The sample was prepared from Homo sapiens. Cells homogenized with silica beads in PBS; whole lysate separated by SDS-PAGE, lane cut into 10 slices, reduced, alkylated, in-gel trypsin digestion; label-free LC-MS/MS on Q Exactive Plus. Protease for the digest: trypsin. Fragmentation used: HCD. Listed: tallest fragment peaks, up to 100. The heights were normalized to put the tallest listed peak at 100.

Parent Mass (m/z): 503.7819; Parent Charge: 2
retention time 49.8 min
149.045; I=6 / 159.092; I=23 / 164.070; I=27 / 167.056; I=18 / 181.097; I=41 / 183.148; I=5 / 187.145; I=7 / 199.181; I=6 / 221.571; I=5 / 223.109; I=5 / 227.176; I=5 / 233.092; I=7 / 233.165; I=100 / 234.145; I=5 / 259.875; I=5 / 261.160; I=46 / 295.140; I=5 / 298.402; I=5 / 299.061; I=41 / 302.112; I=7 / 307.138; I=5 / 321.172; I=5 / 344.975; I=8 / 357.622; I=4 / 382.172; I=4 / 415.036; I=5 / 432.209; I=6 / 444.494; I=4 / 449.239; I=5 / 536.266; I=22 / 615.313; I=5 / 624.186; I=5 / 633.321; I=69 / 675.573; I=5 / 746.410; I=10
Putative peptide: FLLPSQSSK
Reliability: 99%
Also possible: none
Molecular formula: C46H75N11O14; Monoisotopic mass: 1005.5495 Da; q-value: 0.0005; From protein: Pleckstrin homology domain-containing family F member 2 (PLEKHF2, Q9H8W4); Location: 191-199; Organism: Homo sapiens; Observed mass: 1005.549 Da; Residues the ladder does not order: F1-L2, S8-K9
Marked peaks: 234.145 -> y2, 321.172 -> y3, 449.239 -> y4, 536.266 -> y5, 633.321 -> y6, 746.410 -> y7, 261.160 -> b2, 432.209 -> y4-NH3, 615.313 -> y6-H2O, 233.165 -> a2, 199.181 -> int(LL-CO), 227.176 -> int(LL)